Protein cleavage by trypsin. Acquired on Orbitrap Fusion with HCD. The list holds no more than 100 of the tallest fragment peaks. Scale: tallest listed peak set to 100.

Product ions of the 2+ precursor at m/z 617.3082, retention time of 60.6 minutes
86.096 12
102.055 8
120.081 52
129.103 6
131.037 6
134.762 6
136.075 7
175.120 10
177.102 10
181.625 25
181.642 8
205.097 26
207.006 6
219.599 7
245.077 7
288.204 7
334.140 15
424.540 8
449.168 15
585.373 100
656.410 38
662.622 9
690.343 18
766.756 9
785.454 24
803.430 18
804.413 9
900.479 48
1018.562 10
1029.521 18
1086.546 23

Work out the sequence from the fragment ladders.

At charge 2+, a precursor m/z of 617.3082 gives a neutral mass of 1232.602 Da.

y series, read from the C-terminus, starting from water plus a proton (19.018):
y1 175.120: +156.102 = R
y2 288.204: +113.084 = L/I
y? 585.373: +297.169 = an open gap
y? 656.410: +71.037 = A
y? 785.454: +129.044 = E
y? 900.479: +115.025 = D
y? 1029.521: +129.042 = E
y? 1086.546: +57.025 = G
The whole peptide (MH+) lies 147.06 above the last y ion, matching F

The b ions, taken from the N-terminus, build up from a proton (1.007):
b2 205.097: +204.090 = a gap that could be F + G
b3 334.140: +129.043 = E
b4 449.168: +115.028 = D

These steps get as far as FGEDEA[297.169]LR, leaving the gaps open. L = Leu or Ile.

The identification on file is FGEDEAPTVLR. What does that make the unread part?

PTV accounts for the 297.169 gap (calc. 297.169).
Whole peptide: calculated 1232.604 Da, measured 1232.602.

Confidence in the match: firm
Ions assigned: 86.096 = imm(L/I) | 102.055 = imm(E) | 120.081 = imm(F) | 175.120 = y1 | 177.102 = a2 | 205.097 = b2 | 245.077 = internal ED | 288.204 = y2 | 334.140 = b3 | 449.168 = b4 | 585.373 = y5 | 656.410 = y6 | 785.454 = y7 | 900.479 = y8 | 1029.521 = y9 | 1086.546 = y10